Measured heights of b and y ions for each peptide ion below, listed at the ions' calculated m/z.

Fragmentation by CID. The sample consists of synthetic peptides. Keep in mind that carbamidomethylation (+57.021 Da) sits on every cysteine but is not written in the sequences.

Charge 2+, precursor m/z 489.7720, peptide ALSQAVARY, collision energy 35
182.081 429 y1
185.128 200 b2
272.160 84 b3
290.166 8 y5^2
338.182 282 y2
354.195 41 y6^2
397.711 542 y7^2
399.235 999 b8^2
400.219 457 b4
409.219 661 y3
454.253 112 y8^2
471.256 346 b5
508.288 607 y4
570.325 271 b6
579.325 570 y5
641.362 143 b7
707.383 150 y6
794.416 661 y7
797.463 799 b8
907.500 3 y8

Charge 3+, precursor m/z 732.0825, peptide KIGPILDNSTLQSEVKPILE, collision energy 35
242.186 15 b2
255.176 1 b5^2
261.145 54 y2
299.208 2 b3
300.192 3 y5^2
311.718 1 b6^2
369.231 1 b7^2
374.229 16 y3
396.261 3 b4
414.247 3 y7^2
426.253 6 b8^2
469.769 7 b9^2
471.281 74 y4
509.345 27 b5
520.293 12 b10^2
521.793 38 y9^2
576.835 42 b11^2
578.335 22 y10^2
599.376 183 y5
622.429 44 b6
640.864 188 b12^2
672.374 8 y12^2
684.380 89 b13^2
698.445 249 y6
737.456 15 b7
748.901 165 b14^2
786.909 13 y14^2
798.436 212 b15^2
827.487 95 y7
843.451 20 y15^2
851.499 11 b8
862.483 148 b16^2
911.009 50 b17^2
914.519 182 y8
938.531 28 b9
948.520 15 y17^2
967.552 595 b18^2
977.031 27 y18^2
1024.094 999 b19^2
1033.573 16 y19^2
1039.578 52 b10
1042.578 66 y9
1152.662 77 b11
1155.662 7 y10
1256.710 2 y11
1280.721 13 b12
1343.742 1 y12
1367.753 2 b13
1496.796 3 b14
1572.812 1 y14
1595.864 9 b15

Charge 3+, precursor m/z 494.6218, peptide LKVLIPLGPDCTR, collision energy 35
171.131 1 b3^2
175.119 2 y1
218.602 1 y3^2
227.673 8 b4^2
242.186 21 b2
276.116 16 y4^2
276.167 16 y2
284.215 4 b5^2
324.642 469 y5^2
332.741 82 b6^2
341.255 15 b3
353.153 521 y6^2
409.695 6 y7^2
417.794 268 b8^2
436.197 29 y3
454.339 172 b4
458.221 999 y8^2
466.321 10 b9^2
514.763 305 y9^2
523.834 6 b10^2
551.224 76 y4
567.423 511 b5
571.305 15 y10^2
603.849 2 b11^2
620.840 55 y11^2
648.277 261 y5
654.373 4 b12^2
664.476 42 b6
684.887 8 y12^2
705.298 263 y6
777.560 190 b7
818.383 25 y7
834.581 143 b8
915.435 17 y8
931.634 1 b9
1028.519 1 y9
1046.661 1 b10

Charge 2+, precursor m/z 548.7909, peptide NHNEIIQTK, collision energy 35
245.155 4 y4^2
248.101 133 b4^2
248.160 133 y2
252.109 457 b2
304.643 5 b5^2
361.185 17 b6^2
366.152 47 b3
366.219 47 y6^2
376.219 135 y3
425.214 12 b7^2
475.738 25 b8^2
489.303 221 y4
495.195 134 b4
602.387 209 y5
608.279 166 b5
721.363 199 b6
731.430 324 y6
845.473 999 y7
849.421 146 b7
950.469 70 b8
982.532 7 y8

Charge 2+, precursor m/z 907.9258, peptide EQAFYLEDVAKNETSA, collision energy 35
258.108 11 b2
278.135 48 y3
329.146 33 b3
407.177 29 y4
410.214 4 y8^2
476.214 51 b4
521.220 140 y5
532.249 8 y10^2
639.277 137 b5
647.819 22 b11^2
649.315 808 y6
670.322 9 y12^2
704.841 61 b12^2
720.352 738 y7
743.857 18 y13^2
752.361 202 b6
769.362 314 b13^2
779.375 47 y14^2
819.886 999 b14^2
843.404 29 y15^2
863.402 770 b15^2
881.404 621 b7
934.448 409 y9
996.431 132 b8
1063.490 461 y10
1095.499 458 b9
1166.536 644 b10
1176.574 453 y11
1294.631 231 b11
1339.638 360 y12
1408.674 111 b12
1486.706 119 y13
1537.717 325 b13
1557.743 116 y14
1638.765 51 b14
1725.797 1 b15

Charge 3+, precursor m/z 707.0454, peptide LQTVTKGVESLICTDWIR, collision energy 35
242.150 54 b2
288.203 46 y2
295.158 4 y4^2
343.198 25 b3
345.682 4 y5^2
414.253 13 b8^2
425.697 127 y6^2
442.266 36 b4
474.282 126 y3
478.774 15 b9^2
482.239 201 y7^2
522.290 111 b10^2
538.781 26 y8^2
543.314 33 b5
578.832 435 b11^2
582.298 51 y9^2
589.309 156 y4
635.374 508 b12^2
646.819 33 y10^2
671.409 458 b6
690.357 382 y5
696.353 19 y11^2
715.390 64 b13^2
728.430 19 b7
765.913 96 b14^2
788.911 12 y13^2
823.427 115 b15^2
827.499 46 b8
839.435 91 y14^2
850.388 999 y6
888.969 67 y15^2
916.467 202 b16^2
939.493 874 y16^2
956.541 64 b9
963.472 675 y7
1003.522 17 y17^2
1043.573 61 b10
1076.556 22 y8
1156.657 137 b11
1163.588 24 y9
1269.741 64 b12
1292.630 8 y10
1391.699 1 y11
1429.772 1 b13
1448.720 1 y12

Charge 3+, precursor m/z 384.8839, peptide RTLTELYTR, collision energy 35
175.119 68 y1
186.124 5 b3^2
220.119 109 y3^2
236.648 33 b4^2
258.156 10 b2
276.167 420 y2
276.661 420 y4^2
301.169 66 b5^2
341.182 75 y5^2
357.711 618 b6^2
371.240 78 b3
391.706 8 y6^2
439.230 999 y3
439.243 999 b7^2
448.248 10 y7^2
472.288 90 b4
489.766 46 b8^2
498.772 8 y8^2
552.314 211 y4
601.330 579 b5
681.357 22 y5
714.414 82 b6
782.404 1 y6
877.478 1 b7
895.488 1 y7

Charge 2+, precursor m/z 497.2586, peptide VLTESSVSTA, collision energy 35
191.103 237 y2
213.160 123 b2
278.135 553 y3
314.207 157 b3
377.203 307 y4
443.250 551 b4
464.235 430 y5
530.282 97 b5
551.267 222 y6
617.314 351 b6
680.310 139 y7
716.383 999 b7
781.357 55 y8
803.415 207 b8
894.441 30 y9
904.462 221 b9

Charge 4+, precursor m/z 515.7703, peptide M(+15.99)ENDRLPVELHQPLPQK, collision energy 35
147.113 10 y1
243.158 8 y4^2
275.171 8 y2
277.085 50 b2
283.164 5 y7^3
291.684 57 y5^2
320.859 13 y8^3
331.632 66 b5^2
355.713 30 y6^2
363.873 9 y9^3
372.224 246 y3
388.174 265 b6^2
391.128 38 b3
424.243 55 y7^2
429.247 395 y11^3
436.700 113 b7^2
450.887 98 b11^3
466.942 50 y12^3
480.785 231 y8^2
485.308 38 y4
486.234 73 b8^2
493.573 824 b12^3
518.975 22 y13^3
525.924 30 b13^3
545.306 267 y9^2
550.756 95 b9^2
557.318 131 y14^3
563.619 95 b14^3
582.361 637 y5
594.840 80 y10^2
595.332 999 y15^3
595.970 999 b15^3
607.298 73 b10^2
638.346 299 y16^3
638.656 299 b16^3
643.367 941 y11^2
662.256 127 b5
675.827 135 b11^2
710.420 51 y6
739.856 133 b12^2
775.340 140 b6
788.383 10 b13^2
835.473 5 y14^2
844.925 157 b14^2
847.478 29 y7
892.494 4 y15^2
893.451 3 b15^2
957.016 1 y16^2
960.562 5 y8
971.461 7 b8
1089.605 7 y9
1100.504 8 b9
1213.588 27 b10